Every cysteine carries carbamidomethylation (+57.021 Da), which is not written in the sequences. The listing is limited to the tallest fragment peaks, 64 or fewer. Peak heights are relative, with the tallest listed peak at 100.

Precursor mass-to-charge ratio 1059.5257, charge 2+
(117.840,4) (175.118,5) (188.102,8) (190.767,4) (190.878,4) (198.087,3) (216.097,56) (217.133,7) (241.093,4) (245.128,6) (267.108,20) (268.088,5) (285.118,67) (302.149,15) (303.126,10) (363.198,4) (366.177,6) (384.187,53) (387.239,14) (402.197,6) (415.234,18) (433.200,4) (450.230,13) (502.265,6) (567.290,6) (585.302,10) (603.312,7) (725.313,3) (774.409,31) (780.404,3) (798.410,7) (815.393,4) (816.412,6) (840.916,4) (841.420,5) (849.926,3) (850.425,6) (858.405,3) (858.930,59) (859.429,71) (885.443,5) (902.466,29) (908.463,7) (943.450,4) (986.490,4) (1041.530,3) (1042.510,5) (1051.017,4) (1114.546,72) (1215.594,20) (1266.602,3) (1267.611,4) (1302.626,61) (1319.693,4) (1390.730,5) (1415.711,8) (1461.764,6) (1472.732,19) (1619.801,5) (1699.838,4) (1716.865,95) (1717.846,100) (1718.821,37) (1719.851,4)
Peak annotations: y1 (175.12) | y3 (363.20) | y4 (450.23) | y7 (774.41) | y8 (902.47) | y10 (1114.55) | y11 (1215.59) | y12 (1302.63) | y13 (1415.71) | y14 (1472.73) | y15 (1619.80) | y16 (1716.87) | y16^2+ (858.93) | y17^2+ (908.46) | b2 (216.10) | b3 (303.13) | b4 (402.20) | y4-NH3 (433.20) | y16-NH3 (1699.84) | y16-H2O^2+ (849.93) | b2-H2O (198.09) | b3-H2O (285.12) | b4-H2O (384.19) | b8-H2O (798.41) | b9-H2O (885.44) | b10-H2O (986.49) | a2 (188.10) | prec-NH3^2+ (1051.02) | internal PF-CO (217.13) | internal PF (245.13) | internal PFG (302.15) | internal PFGI (415.23) | internal PFGIS (502.27) | internal PFGIST (603.31) | y16-H2O^2+ iso1 (850.43) | y16^2+ iso1 (859.43)
Sequence: NTSVPFGISTPDQPNISSTR [99%]
Molecular formula: C90H144N26O33 | Calculated mass: 2117.0389 Da | Error: -1.0 ppm | Share of listed intensity explained: 74% | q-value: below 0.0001 | Measured neutral mass: 2117.037 Da | Order not shown by the fragments: N1-T2, P11-D12, P14-I16, S18-T19

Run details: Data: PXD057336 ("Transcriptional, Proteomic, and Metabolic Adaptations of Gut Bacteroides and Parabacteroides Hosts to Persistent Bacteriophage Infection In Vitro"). Digestion of the proteins employed trypsin. Note that the data were acquired on Orbitrap Exploris 480 with HCD fragmentation.